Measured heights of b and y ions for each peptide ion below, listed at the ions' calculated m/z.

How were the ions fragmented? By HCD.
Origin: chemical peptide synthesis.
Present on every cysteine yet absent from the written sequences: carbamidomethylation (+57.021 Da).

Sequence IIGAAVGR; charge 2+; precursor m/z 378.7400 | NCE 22
(227.1754 16) <b2>
(284.1969 2) <b3>
(322.1979 3) <y7++>
(331.2088 2) <y3>
(402.2459 5) <y4>
(473.2831 3) <y5>
(530.3045 100) <y6>
(643.3886 9) <y7>

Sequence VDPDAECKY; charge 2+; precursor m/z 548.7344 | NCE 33
(182.0812 16) <y1>
(215.1026 24) <b2>
(310.1761 12) <y2>
(441.6867 100) <y7++>
(470.2068 23) <y3>
(498.2195 1) <b5>
(499.2002 2) <y8++>
(599.2494 7) <y4>
(670.2865 30) <y5>
(785.3134 38) <y6>
(882.3662 50) <y7>
(997.3931 7) <y8>

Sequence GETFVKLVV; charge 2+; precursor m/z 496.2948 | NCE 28
(118.0863 100) <y1>
(187.0713 55) <b2>
(217.1547 21) <y2>
(288.1190 22) <b3>
(458.3337 31) <y4>
(534.2559 15) <b5>
(557.4021 42) <y5>
(704.4705 26) <y6>
(775.4349 57) <b7>
(805.5182 22) <y7>
(874.5033 48) <b8>

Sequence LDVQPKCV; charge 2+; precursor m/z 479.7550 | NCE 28
(118.0863 10) <y1>
(229.1183 40) <b2>
(278.1169 19) <y2>
(328.1867 12) <b3>
(365.6995 4) <y6++>
(406.2119 9) <y3>
(421.2155 3) <b7++>
(503.2646 100) <y4>
(631.3232 12) <y5>
(730.3916 17) <y6>
(841.4236 5) <b7>
(845.4186 19) <y7>

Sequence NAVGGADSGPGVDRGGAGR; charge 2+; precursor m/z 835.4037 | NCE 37
(175.1190 11) <y1>
(186.0873 46) <b2>
(232.1404 4) <y2>
(285.1557 18) <b3>
(303.1775 2) <y3>
(342.1772 2) <b4>
(360.1990 4) <y4>
(399.1987 3) <b5>
(417.2205 33) <y5>
(471.2492 8) <y10++>
(499.7599 9) <y11++>
(543.2759 100) <y12++>
(573.3216 19) <y6>
(585.2627 2) <b7>
(600.7894 3) <y13++>
(636.3080 2) <y14++>
(664.8187 4) <y15++>
(688.3485 4) <y7>
(693.3295 7) <y16++>
(742.8636 7) <y17++>
(778.3822 3) <y18++>
(982.4589 4) <b12>
(1085.5447 3) <y12>
(1367.6299 3) <b16>
(1385.6516 2) <y16>
(1495.6884 2) <b18>

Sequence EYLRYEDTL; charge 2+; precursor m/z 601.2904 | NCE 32
(132.1019 50) <y1>
(233.1496 31) <y2>
(293.1132 17) <b2>
(562.2984 15) <b4>
(725.3617 8) <b5>
(796.3835 21) <y6>
(854.4043 22) <b6>
(909.4677 38) <y7>
(969.4312 100) <b7>
(1070.4789 23) <b8>
(1072.5310 6) <y8>

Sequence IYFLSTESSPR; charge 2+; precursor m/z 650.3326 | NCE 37
(175.1190 6) <y1>
(272.1717 13) <y2>
(277.1547 85) <b2>
(359.2037 7) <y3>
(424.2231 13) <b3>
(446.2358 32) <y4>
(575.2784 12) <y5>
(676.3260 27) <y6>
(763.3581 100) <y7>
(876.4421 60) <y8>
(1023.5106 81) <y9>
(1186.5739 14) <y10>

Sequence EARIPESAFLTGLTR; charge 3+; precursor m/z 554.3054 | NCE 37
(175.1190 12) <y1>
(276.1666 6) <y2>
(357.1881 6) <b3>
(389.2507 7) <y3>
(392.2034 2) <b7++>
(427.7220 5) <b8++>
(446.2722 49) <y4>
(470.2722 7) <b4>
(501.2562 2) <b9++>
(547.3198 100) <y5>
(567.3250 2) <b5>
(660.4039 46) <y6>
(696.3675 13) <b6>
(783.3995 16) <b7>
(807.4723 24) <y7>
(854.4366 47) <b8>
(878.5094 3) <y8>
(965.5414 3) <y9>
(1001.5051 27) <b9>
(1114.5891 1) <b10>

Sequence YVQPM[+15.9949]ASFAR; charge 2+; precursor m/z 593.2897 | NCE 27
(175.1190 2) <y1>
(246.1561 2) <y2>
(263.1390 26) <b2>
(349.6682 5) <y6++>
(391.1976 26) <b3>
(393.2245 4) <y3>
(398.1945 27) <y7++>
(462.2238 8) <y8++>
(480.2565 7) <y4>
(551.2936 7) <y5>
(698.3290 3) <y6>
(795.3818 100) <y7>
(923.4404 18) <y8>

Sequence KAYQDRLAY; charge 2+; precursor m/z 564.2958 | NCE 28
(182.0812 14) <y1>
(200.1394 18) <b2>
(253.1183 7) <y2>
(363.2027 8) <b3>
(381.6983 6) <b6++>
(438.2403 12) <b7++>
(464.7298 5) <y7++>
(473.7589 49) <b8++>
(491.2613 1) <b4>
(522.3035 17) <y4>
(606.2882 8) <b5>
(637.3304 22) <y5>
(762.3893 3) <b6>
(765.3890 32) <y6>
(875.4734 2) <b7>
(928.4523 91) <y7>
(946.5105 4) <b8>
(999.4894 100) <y8>

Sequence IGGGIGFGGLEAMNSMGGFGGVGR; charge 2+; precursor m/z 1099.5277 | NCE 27
(175.1190 15) <y1>
(228.1343 8) <b3>
(232.1404 53) <y2>
(285.1557 70) <b4>
(331.2088 15) <y3>
(388.2303 23) <y4>
(398.2398 26) <b5>
(445.2518 64) <y5>
(455.2613 11) <b6>
(592.3202 21) <y6>
(602.3297 28) <b7>
(649.3416 32) <y7>
(659.3511 13) <b8>
(706.3631 98) <y8>
(716.3726 21) <b9>
(829.4567 25) <b10>
(837.4036 40) <y9>
(872.4007 8) <y18++>
(900.9114 30) <y19++>
(924.4356 60) <y10>
(957.4535 13) <y20++>
(958.4993 28) <b11>
(985.9642 11) <y21++>
(1014.4749 17) <y22++>
(1029.5364 21) <b12>
(1038.4785 89) <y11>
(1042.9857 11) <y23++>
(1160.5769 13) <b13>
(1169.5190 74) <y12>
(1240.5562 94) <y13>
(1274.6198 6) <b14>
(1361.6519 6) <b15>
(1369.5988 83) <y14>
(1482.6827 21) <y15>
(1492.6923 4) <b16>
(1539.7042 38) <y16>
(1549.7137 2) <b17>
(1596.7257 100) <y17>
(1743.7942 23) <y18>
(1753.8036 6) <b19>
(1800.8156 57) <y19>